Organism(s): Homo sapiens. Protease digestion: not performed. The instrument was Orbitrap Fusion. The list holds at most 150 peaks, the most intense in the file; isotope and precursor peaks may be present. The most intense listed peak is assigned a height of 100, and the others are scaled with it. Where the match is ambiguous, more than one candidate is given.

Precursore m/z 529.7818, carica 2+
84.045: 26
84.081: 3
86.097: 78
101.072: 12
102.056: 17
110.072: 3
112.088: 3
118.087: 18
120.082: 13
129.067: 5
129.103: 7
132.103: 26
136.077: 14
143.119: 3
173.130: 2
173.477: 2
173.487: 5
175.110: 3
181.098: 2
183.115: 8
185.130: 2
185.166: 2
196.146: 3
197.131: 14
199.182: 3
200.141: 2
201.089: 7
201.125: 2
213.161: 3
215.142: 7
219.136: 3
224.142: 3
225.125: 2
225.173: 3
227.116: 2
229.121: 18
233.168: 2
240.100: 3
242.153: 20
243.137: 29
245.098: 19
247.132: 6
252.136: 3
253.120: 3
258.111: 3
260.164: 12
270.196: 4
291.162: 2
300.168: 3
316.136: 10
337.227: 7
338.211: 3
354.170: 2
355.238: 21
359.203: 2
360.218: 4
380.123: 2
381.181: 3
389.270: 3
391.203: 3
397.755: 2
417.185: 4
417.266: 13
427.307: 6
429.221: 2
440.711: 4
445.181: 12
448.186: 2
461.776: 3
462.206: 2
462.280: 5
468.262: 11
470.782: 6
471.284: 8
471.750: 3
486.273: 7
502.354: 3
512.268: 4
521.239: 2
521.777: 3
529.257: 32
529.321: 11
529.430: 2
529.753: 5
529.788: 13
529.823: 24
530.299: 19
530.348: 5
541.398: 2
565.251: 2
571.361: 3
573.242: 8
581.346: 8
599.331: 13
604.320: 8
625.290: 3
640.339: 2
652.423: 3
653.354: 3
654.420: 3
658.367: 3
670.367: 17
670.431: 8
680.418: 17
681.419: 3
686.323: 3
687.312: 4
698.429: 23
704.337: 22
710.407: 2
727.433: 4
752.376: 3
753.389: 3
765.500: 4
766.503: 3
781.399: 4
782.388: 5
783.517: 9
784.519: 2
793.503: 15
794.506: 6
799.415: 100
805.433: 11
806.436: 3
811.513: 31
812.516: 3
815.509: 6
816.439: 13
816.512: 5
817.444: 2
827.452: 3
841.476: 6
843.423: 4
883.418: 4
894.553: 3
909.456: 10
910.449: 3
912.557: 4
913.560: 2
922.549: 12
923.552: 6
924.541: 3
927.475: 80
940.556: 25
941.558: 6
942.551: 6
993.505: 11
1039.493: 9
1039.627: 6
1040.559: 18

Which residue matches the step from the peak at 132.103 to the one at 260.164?
The spacing of 128.061 matches glutamine (Q), whose residue mass is 128.059.

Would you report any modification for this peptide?
Yes, it carries oxidation on M5.

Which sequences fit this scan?
QLLPM[+15.9949]AEQL
Chance of being right: 0.99

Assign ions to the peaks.
132.103 y1, 260.164 y2, 704.337 y6, 242.153 b2, 355.238 b3, 599.331 b5, 670.367 b6, 799.415 b7, 927.475 b8, 243.137 y2-NH3, 640.339 y6-CH4SO, 686.323 y6-H2O, 687.312 y6-NH3, 224.142 b2-H2O, 225.125 b2-NH3, 337.227 b3-H2O, 338.211 b3-NH3, 781.399 b7-H2O, 782.388 b7-NH3, 909.456 b8-H2O, 101.072 a1, 529.788 precursor²⁺, 201.089 int(AE), 240.100 int(EQ-H2O), 245.098 int(PM[+15.9949]), 258.111 int(EQ), 316.136 int(PM[+15.9949]A), 429.221 int(LPM[+15.9949]A), 445.181 int(PM[+15.9949]AE), 573.242 int(PM[+15.9949]AEQ), 84.045 immonium E-H2O, 86.097 immonium L/I, 102.056 immonium E